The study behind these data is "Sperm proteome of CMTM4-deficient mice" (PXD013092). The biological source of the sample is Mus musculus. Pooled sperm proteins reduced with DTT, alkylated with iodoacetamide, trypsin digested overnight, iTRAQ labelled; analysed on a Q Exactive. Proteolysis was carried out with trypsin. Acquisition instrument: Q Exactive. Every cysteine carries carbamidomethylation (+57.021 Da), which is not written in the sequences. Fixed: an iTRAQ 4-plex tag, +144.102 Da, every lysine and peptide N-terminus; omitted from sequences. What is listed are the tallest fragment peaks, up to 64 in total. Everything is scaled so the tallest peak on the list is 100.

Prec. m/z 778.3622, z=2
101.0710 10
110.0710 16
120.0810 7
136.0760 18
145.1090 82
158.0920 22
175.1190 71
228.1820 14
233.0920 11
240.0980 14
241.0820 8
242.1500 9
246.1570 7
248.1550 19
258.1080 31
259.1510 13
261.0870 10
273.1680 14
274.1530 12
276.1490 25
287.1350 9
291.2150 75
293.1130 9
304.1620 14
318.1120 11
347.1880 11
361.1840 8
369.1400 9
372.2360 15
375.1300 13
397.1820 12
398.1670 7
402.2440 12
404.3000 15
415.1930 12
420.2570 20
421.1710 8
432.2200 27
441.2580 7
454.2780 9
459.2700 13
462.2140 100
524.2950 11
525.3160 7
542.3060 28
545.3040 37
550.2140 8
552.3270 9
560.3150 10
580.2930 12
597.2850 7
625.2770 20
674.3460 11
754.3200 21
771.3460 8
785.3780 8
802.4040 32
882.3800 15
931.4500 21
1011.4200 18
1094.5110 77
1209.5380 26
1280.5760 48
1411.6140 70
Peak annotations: 462.2140 is b3; 145.1090 is whole tag; 1094.5110 is y8; 175.1190 is y1; 1280.5760 is y10; 545.3040 is y4; 802.4040 is y6; 258.1080 is internal-EQ; 432.2200 is y3; 1209.5380 is y9; 276.1490 is b1; 158.0920 is y1-17; 754.3200 is b5; 931.4500 is y7; 625.2770 is b4; 248.1550 is a1; 136.0760 is imm. Y; 1011.4200 is b7; 882.3800 is b6; 240.0980 is internal-EQ-18; 304.1620 is y2; 415.1930 is y3-17; 674.3460 is y5; 347.1880 is b2; 101.0710 is imm. Q; 287.1350 is y2-17; 242.1500 is internal-IQ; 293.1130 is internal-YE; 421.1710 is internal-YEQ; 785.3780 is y6-17; 550.2140 is internal-YEQE; 597.2850 is a4
Ranking:
- MADYEQEIQER (near certain)
Modifications: only the fixed ones
Molecular formula: C62[13C]3H102N17[15N]O24S
Mass error: -0.5 ppm
Explained intensity: 63%
Cleavages seen: 10 of 10
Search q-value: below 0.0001
Measured neutral mass: 1554.710 Da
Order not shown by the fragments: none